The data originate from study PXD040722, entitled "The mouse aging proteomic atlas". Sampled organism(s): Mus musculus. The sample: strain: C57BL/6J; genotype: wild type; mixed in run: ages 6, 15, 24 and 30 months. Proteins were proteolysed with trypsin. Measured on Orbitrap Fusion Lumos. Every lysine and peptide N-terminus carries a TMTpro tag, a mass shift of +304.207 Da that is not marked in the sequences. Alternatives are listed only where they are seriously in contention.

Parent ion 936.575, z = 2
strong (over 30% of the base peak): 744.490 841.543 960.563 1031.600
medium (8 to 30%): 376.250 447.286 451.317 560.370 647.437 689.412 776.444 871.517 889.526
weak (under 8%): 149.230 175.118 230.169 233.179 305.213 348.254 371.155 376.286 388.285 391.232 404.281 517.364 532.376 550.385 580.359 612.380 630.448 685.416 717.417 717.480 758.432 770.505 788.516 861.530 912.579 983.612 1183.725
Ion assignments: 451.317: y1 +K, 550.385: y2 +V, 647.437: y3 +P, 744.490: y4 +P, 841.543: y5 +P, 912.579: y6 +A, 983.612: y7 +A, 1183.725: y9 +SI, 376.250: b1 +A, 447.286: b2 +A, 560.370: b3 +L, 689.412: b4 +E, 776.444: b5 +S, 889.526: b6 +I, 960.563: b7 +A, 1031.600: b8 +A, 758.432: b5-H2O, 871.517: b6-H2O, 348.254: a1, 532.376: a3, 861.530: a6, 391.232: PPPV internal, 305.213: tag ion
Possible identities:
#1 AALESIAAPPPVK	99%
Mods: only the fixed ones
Chemical formula: C74[13C]14H148N16[15N]4O23
Theoretical neutral mass: 1871.1377 Da
Matched intensity: 86%
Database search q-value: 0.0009
From protein: Xaa-Arg dipeptidase (Pm20d2, A3KG59)
Position in protein: 138-150
Neutral mass: 1871.135 Da